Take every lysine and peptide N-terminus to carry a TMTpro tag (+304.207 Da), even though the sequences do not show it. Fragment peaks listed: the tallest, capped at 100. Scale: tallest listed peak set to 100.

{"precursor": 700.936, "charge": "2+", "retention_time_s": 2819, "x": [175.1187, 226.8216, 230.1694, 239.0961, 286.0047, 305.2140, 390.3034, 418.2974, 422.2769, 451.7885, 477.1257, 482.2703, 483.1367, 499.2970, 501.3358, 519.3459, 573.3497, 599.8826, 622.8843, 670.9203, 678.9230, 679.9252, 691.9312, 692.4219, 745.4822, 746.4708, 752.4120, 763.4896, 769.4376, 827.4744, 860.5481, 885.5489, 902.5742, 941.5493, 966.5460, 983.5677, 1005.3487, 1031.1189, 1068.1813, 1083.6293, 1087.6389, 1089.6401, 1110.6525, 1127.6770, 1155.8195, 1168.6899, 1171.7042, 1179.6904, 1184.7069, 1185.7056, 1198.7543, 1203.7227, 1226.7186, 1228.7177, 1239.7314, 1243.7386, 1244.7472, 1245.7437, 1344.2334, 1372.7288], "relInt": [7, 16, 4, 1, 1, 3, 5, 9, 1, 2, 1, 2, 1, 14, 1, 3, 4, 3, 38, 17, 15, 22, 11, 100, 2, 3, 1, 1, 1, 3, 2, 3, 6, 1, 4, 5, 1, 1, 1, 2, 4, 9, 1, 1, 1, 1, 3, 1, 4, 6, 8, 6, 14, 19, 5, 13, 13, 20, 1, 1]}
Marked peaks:
ion	m/z
y1	175.12
cleaved tag	305.21
a1	390.30
b1	418.30
b5 2+	451.79
y4-NH3	482.27
y4	499.30
b2-H2O	501.34
b2	519.35
precursor-H2O 2+	691.93
precursor-NH3 2+	692.42
b4	746.47
y6-NH3	752.41
y6	769.44
b5-NH3	885.55
b5	902.57
y8-NH3	966.55
y8	983.57
b7-NH3	1110.65
b7	1127.68
Peptide call: ITINRPQVR
Estimated probability: 99%
Formula: C55[13C]7H110N18[15N]2O16; Theoretical neutral mass: 1399.8584 Da; Matched intensity: 40%; Cleavages seen: 7 of 8; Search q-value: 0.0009

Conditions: Peptides were generated by digestion with trypsin. Data were collected on Orbitrap Fusion Lumos.